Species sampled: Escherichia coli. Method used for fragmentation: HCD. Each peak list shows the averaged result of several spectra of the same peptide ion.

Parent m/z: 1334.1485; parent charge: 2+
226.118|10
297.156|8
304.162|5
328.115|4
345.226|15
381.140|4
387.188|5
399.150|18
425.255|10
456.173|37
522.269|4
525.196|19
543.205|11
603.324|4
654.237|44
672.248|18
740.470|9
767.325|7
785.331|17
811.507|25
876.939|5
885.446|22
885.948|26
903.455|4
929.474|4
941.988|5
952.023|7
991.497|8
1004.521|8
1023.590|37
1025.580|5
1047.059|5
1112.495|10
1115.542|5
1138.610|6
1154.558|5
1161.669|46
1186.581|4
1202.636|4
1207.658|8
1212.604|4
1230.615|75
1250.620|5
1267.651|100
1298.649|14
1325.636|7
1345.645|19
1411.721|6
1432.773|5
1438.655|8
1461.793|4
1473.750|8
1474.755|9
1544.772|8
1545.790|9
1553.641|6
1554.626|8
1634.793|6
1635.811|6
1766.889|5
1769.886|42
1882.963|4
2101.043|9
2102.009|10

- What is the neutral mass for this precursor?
  2666.282 Da; that is (m/z − 1.00728) times 2.

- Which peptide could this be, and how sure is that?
  Q[Gln->pyro-Glu]DTAGSELLPQAKDPETTAQWIER (confident)

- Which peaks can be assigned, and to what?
  1230.615,y10
654.237,b7-H2O
1769.886,y15
456.173,b5
885.948,y15++ isotope
885.446,y15++
1345.645,y11
525.196,b6-H2O
672.248,b7
399.150,b4
785.331,b8
543.205,b6
226.118,internal PQ
425.255,internal PQAK
1545.790,y13 isotope
297.156,internal PQA
1544.772,y13
1004.521,y8
767.325,b8-H2O
1325.636,prec-NH3++
876.939,y15-NH3++
1115.542,y9-H2O
387.188,internal GSEL
304.162,y2
941.988,y16++
328.115,b3
1212.604,y10-H2O
603.324,y4
1882.963,y16
381.140,b4-H2O

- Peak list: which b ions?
  b3, b4, b5, b6, b7 and b8.

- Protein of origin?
  Uncharacterized protein YbiB (ybiB, P30177), residues 257 to 280.

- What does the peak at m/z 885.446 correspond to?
  m/z: 885.446 | Ion: y15++ | Description: the last 15 residues (PQAKDPETTAQWIER), charge 2+